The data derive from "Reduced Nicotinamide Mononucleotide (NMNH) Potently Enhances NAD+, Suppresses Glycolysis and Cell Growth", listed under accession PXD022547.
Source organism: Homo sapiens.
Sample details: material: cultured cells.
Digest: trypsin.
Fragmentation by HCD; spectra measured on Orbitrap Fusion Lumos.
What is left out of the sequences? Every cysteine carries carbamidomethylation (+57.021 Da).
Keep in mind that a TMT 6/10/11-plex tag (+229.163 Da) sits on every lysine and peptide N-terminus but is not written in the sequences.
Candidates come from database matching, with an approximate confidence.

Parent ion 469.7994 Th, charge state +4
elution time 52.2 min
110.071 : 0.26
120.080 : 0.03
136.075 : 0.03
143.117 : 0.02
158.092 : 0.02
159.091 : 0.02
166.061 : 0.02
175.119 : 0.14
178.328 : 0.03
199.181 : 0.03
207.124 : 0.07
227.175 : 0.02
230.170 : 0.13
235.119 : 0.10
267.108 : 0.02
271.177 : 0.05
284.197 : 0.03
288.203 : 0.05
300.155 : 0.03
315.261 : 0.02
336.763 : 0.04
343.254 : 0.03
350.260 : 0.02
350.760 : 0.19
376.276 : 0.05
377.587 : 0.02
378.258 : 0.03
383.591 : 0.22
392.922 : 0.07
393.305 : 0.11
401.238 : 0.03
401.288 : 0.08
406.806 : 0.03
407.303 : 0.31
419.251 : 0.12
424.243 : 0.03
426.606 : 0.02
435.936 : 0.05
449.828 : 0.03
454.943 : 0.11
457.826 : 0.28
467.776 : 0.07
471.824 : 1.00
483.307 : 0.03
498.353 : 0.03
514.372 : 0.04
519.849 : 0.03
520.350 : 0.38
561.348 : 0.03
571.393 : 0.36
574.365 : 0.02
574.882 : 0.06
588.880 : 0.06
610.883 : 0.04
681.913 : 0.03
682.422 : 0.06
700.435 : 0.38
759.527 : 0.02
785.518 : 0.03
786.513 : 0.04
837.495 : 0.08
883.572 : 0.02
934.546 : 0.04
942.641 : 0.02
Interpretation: LKLEPHEGLLLR
Confidence in the match: near certain, 99%
PTMs: only the fixed ones
Chemical formula: C81[13C]8H152N20[15N]2O21
Explained intensity: 76%
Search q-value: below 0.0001
Protein match: Amino acid transporter heavy chain SLC3A2 (SLC3A2, P08195)
Position in protein: 614-625
Protein's organism: Homo sapiens
Neutral mass: 1875.168 Da
Matched peaks: 110.071: Imm-H | 158.092: y1-NH3+ | 175.119: y1+ | 199.181: internal-LL-CO | 207.124: internal-PH-CO | 227.175: internal-LL | 230.170: cleaved tag | 235.119: internal-PH | 267.108: internal-HE | 271.177: y2-NH3+ | 284.197: internal-GLL | 288.203: y2+ | 300.155: internal-EGL | 315.261: a1+ | 343.254: b1+ | 350.760: b2++ | 392.922: b6+++ | 401.288: y3+ | 407.303: b3++ | 419.251: y7++ | 435.936: b7+++ | 454.943: b8+++ | 467.776: y8++ | 471.824: b4++ | 514.372: y4+ | 520.350: b5++ | 571.393: y5+ | 588.880: b6++ | 681.913: b8++ | 682.422: y6-H2O+ | 700.435: y6+ | 837.495: y7+ | 934.546: y8+ | 942.641: b4+